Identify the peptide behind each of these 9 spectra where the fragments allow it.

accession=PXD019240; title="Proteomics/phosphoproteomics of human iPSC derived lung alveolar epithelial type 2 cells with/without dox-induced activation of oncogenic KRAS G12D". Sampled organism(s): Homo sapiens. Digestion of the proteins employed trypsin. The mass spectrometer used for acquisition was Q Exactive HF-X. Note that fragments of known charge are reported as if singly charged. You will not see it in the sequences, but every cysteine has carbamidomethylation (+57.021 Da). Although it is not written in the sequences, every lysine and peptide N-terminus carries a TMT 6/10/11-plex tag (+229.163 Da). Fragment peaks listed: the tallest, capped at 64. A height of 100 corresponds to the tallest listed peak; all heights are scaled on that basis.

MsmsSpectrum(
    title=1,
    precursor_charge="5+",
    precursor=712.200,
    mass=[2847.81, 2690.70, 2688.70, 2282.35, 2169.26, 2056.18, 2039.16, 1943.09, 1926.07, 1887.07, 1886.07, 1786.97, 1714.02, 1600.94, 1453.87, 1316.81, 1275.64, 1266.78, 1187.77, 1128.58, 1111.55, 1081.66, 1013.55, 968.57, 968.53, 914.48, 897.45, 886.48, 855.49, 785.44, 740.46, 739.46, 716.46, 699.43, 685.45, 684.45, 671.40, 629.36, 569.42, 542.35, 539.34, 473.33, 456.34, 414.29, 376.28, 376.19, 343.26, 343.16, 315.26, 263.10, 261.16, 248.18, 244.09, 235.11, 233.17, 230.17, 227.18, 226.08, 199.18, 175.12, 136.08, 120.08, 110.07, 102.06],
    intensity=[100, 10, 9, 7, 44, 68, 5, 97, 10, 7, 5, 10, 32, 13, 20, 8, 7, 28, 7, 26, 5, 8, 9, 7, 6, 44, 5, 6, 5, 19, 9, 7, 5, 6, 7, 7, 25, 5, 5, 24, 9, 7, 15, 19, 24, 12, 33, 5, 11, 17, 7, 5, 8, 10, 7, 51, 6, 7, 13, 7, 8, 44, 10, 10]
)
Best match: LAQENEVDFILLGGDLFHENKPSRK, probability 99%
PTMs: only the fixed ones; Protein's organism: Homo sapiens
Annotated peaks:
y1 376.28
y4 716.46
y6 1187.77
y7 1316.81
y8 1453.87
y9 1600.94
y10 1714.02
y12 1886.07
y12^3 629.36
y13 1943.09
y14 2056.18
y15 2169.26
y16 2282.35
b1 343.26
b2 414.29
b3 542.35
b4 671.40
b5 785.44
b6 914.48
b7 1013.55
b8 1128.58
b9 1275.64
y13-NH3 1926.07
y14-NH3 2039.16
b6-NH3 897.45
b8-NH3 1111.55
a1 315.26
a6 886.48
int IL-CO 199.18
int EN-H2O 226.08
int IL 227.18
int FI-CO 233.17
int DF-CO 235.11
int EN 244.09
int FI 261.16
int DF 263.10
int NEV 343.16
int DFI 376.19
immonium E 102.06
immonium H 110.07
immonium F 120.08
intact tag 230.17
y12 M+1 1887.07

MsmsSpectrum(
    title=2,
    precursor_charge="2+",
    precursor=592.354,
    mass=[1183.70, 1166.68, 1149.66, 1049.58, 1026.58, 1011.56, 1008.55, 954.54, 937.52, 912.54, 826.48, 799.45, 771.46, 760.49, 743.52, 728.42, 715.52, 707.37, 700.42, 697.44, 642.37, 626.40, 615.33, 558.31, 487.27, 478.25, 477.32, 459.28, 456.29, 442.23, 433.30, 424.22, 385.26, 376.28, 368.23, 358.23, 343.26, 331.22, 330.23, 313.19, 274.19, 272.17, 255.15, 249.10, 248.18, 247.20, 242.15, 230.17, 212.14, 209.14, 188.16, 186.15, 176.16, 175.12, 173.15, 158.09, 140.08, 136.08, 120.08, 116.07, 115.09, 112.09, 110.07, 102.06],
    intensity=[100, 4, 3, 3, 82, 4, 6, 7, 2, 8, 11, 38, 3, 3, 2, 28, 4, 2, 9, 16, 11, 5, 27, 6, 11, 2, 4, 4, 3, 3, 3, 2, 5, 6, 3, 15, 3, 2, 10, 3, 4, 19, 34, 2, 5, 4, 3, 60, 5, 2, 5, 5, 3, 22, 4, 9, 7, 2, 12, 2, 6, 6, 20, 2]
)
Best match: QEAGLALPR, probability 99%
PTMs: only the fixed ones; Protein's organism: Homo sapiens
Annotated peaks:
y1 175.12
y2 272.17
y3 385.26
y4 456.29
y6 626.40
y7 697.44
y8 826.48
b1 358.23
b2 487.27
b3 558.31
b4 615.33
b5 728.42
b6 799.45
b7 912.54
y1-NH3 158.09
y2-NH3 255.15
y3-NH3 368.23
a1 330.23
a2 459.28
a5 700.42
a6 771.46
precursor 1183.70
int AGL 242.15
int AGLA 313.19
immonium E 102.06
immonium R-NH3 112.09
intact tag 230.17

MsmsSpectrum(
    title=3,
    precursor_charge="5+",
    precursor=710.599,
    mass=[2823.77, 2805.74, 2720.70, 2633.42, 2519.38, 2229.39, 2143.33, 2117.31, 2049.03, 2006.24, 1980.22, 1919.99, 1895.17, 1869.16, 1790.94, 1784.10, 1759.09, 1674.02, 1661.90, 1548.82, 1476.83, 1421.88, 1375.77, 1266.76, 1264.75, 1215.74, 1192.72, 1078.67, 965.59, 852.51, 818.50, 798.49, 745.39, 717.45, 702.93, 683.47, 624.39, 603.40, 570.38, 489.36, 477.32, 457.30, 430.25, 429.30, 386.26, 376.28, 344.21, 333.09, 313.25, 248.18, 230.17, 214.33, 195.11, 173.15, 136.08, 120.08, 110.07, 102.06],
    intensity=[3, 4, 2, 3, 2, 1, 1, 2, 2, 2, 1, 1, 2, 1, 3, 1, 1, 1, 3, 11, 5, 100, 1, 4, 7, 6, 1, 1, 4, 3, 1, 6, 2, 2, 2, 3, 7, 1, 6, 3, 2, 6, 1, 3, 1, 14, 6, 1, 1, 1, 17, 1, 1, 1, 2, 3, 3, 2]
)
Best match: AEVSELKCGDLEEELKNVTNNLK, probability 90%
PTMs: only the fixed ones; Protein's organism: Homo sapiens
Annotated peaks:
y1 376.28
y2 489.36
y3 603.40
y4 717.45
y5 818.50
b2 430.25
b5 745.39
b7 1215.74
b8 1375.77
immonium E 102.06
intact tag 230.17

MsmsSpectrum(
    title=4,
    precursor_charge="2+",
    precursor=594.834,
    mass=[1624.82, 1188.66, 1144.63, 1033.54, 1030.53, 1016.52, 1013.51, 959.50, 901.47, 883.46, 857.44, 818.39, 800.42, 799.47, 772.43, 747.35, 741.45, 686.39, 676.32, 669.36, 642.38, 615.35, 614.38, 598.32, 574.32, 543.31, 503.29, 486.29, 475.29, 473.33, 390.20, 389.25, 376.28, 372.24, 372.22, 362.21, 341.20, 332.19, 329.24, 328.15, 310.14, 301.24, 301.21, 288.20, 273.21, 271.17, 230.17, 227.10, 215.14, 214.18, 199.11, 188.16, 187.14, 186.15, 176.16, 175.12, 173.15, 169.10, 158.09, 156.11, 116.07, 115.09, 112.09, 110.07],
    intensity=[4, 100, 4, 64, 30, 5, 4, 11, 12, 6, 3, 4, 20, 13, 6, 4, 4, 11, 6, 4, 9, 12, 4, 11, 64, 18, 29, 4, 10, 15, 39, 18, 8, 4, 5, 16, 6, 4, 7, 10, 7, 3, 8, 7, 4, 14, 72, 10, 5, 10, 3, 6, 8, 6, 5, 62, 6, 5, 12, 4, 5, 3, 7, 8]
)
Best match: CIAPETLR, probability 99%
PTMs: only the fixed ones; Protein's organism: Homo sapiens
Annotated peaks:
y1 175.12
y2 288.20
y3 389.25
y5 615.35
y6 686.39
y7 799.47
b1 390.20
b2 503.29
b3 574.32
b5 800.42
b6 901.47
y1-NH3 158.09
y3-NH3 372.22
y5-NH3 598.32
y6-NH3 669.36
b6-H2O 883.46
a1 362.21
a2 475.29
a5 772.43
precursor 1188.66
int AP 169.10
int TL-CO 187.14
int PE-CO 199.11
int TL 215.14
int PE 227.10
int PET-H2O 310.14
int PET 328.15
immonium R-NH3 112.09
intact tag 230.17

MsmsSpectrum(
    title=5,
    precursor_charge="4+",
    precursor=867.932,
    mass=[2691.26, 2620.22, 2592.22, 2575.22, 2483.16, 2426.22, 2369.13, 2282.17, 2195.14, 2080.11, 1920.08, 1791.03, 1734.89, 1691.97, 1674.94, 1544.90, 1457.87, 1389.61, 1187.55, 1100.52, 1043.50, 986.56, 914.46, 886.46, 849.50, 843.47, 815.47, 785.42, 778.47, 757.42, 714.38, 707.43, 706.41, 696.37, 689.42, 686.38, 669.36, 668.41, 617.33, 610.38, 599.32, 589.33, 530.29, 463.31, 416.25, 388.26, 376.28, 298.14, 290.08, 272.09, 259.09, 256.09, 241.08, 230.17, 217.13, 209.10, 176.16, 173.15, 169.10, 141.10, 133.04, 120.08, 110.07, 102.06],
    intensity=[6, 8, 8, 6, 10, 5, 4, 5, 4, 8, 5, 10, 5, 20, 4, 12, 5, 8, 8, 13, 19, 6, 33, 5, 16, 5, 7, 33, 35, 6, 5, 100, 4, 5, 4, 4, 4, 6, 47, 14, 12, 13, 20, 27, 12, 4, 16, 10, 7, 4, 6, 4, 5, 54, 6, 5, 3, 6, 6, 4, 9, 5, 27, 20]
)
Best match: WNSPAEEGSSDCEVFSKNHAAPFSK, probability 99%
PTMs: only the fixed ones; Protein's organism: Homo sapiens
Annotated peaks:
y1 376.28
y2 463.31
y3 610.38
y4 707.43
y5 778.47
y6 849.50
y7 986.56
y9 1457.87
y10 1544.90
y11 1691.97
y12 1791.03
y13 1920.08
y14 2080.11
y15 2195.14
y16 2282.17
y18 2426.22
b1 416.25
b2 530.29
b3 617.33
b4 714.38
b5 785.42
b6 914.46
b7 1043.50
b8 1100.52
b9 1187.55
b11 1389.61
b17 2369.13
b18 2483.16
b19 2620.22
b20 2691.26
y4-H2O 689.42
y11-NH3 1674.94
b3-H2O 599.32
b4-H2O 696.37
a1 388.26
a3 589.33
a4 686.38
a5 757.42
a6 886.46
a19 2592.22
int PA-CO 141.10
int PA 169.10
int HA 209.10
int EE-H2O 241.08
int EE 259.09
int CE 290.08
int PAE 298.14
int FSKN 706.41
immonium E 102.06
immonium H 110.07
immonium F 120.08
immonium C(cam) 133.04
intact tag 230.17

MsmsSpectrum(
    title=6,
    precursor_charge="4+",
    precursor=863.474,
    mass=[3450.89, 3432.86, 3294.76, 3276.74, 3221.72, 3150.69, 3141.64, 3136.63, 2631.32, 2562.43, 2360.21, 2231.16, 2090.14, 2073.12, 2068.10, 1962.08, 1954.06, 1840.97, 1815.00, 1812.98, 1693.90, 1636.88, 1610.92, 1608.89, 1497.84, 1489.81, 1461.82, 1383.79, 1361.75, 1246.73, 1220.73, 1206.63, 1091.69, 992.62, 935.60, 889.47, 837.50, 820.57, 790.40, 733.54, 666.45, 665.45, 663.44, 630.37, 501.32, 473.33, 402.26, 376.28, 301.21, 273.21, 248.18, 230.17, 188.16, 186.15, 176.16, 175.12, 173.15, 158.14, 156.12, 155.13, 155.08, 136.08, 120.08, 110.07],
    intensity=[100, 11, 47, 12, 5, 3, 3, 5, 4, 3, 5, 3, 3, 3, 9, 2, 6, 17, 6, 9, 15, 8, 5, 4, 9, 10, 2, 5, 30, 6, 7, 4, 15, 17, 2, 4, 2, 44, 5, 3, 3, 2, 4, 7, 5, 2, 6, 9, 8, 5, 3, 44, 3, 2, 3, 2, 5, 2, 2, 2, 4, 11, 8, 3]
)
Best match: ATVECVKDQFGFINYEVGDSKK, probability 99%
PTMs: only the fixed ones; Protein's organism: Homo sapiens
Annotated peaks:
y1 376.28
y2 733.54
y3 820.57
y4 935.60
y5 992.62
y6 1091.69
y7 1220.73
y8 1383.79
y9 1497.84
y10 1610.92
y12 1815.00
y13 1962.08
y14 2090.14
y16 2562.43
y21 3150.69
b1 301.21
b2 402.26
b3 501.32
b4 630.37
b5 790.40
b6 889.47
b7 1246.73
b8 1361.75
b9 1489.81
b10 1636.88
b11 1693.90
b12 1840.97
b13 1954.06
b14 2068.10
b15 2231.16
b16 2360.21
b19 2631.32
y14-NH3 2073.12
a1 273.21
a3 473.33
a9 1461.82
a10 1608.89
a12 1812.98
precursor 3450.89
immonium F 120.08
immonium Y 136.08
intact tag 230.17

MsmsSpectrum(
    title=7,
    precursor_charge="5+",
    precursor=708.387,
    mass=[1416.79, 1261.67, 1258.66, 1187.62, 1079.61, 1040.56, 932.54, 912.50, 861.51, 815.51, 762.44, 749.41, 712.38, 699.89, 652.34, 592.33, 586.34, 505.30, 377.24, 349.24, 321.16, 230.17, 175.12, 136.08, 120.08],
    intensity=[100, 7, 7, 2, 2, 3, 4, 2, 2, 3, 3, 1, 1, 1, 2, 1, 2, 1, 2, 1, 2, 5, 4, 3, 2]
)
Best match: DLQYITVSKEELSSGDSLSPDPWKR, probability 60%
Annotated peaks:
y1 175.12
y4 815.51
b3 586.34
b4 749.41
y6-H2O^2 505.30
immonium Y 136.08
intact tag 230.17

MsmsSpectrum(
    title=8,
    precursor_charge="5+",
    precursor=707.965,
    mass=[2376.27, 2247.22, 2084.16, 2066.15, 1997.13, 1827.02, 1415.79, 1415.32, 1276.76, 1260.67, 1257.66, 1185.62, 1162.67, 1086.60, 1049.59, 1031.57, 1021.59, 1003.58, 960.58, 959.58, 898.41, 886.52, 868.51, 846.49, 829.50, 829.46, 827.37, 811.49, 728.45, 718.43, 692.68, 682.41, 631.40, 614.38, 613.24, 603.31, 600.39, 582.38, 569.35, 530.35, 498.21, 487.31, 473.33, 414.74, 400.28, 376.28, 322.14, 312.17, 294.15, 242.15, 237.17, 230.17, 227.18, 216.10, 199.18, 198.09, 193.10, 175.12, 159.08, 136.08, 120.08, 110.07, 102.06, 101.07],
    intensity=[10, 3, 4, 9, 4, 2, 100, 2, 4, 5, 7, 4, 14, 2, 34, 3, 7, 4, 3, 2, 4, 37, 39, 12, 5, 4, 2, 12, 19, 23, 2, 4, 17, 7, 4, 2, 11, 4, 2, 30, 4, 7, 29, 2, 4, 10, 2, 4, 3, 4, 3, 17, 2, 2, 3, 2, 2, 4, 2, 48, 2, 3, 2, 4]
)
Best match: RLDHYEKPELSLGSYEYVATLDYCR, probability 90%
PTMs: only the fixed ones; Protein's organism: Homo sapiens
Annotated peaks:
y1 175.12
y3 498.21
y4 613.24
y6 827.37
y7 898.41
b3 614.38
b11 1827.02
b13 1997.13
b14 2084.16
b15 2247.22
b16 2376.27
b14-H2O 2066.15
immonium E 102.06
immonium H 110.07
immonium Y 136.08
intact tag 230.17

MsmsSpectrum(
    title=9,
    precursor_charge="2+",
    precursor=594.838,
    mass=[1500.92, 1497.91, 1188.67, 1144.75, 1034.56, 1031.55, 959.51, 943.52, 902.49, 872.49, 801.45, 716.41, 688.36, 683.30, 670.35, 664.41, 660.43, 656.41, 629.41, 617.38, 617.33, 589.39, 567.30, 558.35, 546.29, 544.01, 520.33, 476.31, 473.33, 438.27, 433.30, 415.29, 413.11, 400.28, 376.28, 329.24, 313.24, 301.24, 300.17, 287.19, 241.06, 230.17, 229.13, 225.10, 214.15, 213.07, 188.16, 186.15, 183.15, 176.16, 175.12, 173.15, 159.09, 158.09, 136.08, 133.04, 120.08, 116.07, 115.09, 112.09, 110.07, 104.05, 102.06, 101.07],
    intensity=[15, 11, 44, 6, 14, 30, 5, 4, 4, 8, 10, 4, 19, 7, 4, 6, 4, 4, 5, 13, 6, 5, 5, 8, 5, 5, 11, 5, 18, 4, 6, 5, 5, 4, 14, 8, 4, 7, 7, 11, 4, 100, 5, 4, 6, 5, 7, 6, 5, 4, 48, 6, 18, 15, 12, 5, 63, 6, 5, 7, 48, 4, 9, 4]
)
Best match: GWGSALAAAR, probability 99%
PTMs: only the fixed ones; Protein's organism: Homo sapiens
Annotated peaks:
y1 175.12
y8 716.41
y9 902.49
b1 287.19
b4 617.33
b5 688.36
b6 801.45
b7 872.49
b8 943.52
y1-NH3 158.09
y2-NH3 229.13
y3-NH3 300.17
b5-H2O 670.35
precursor 1188.67
immonium R-NH3 112.09
immonium W 159.09
intact tag 230.17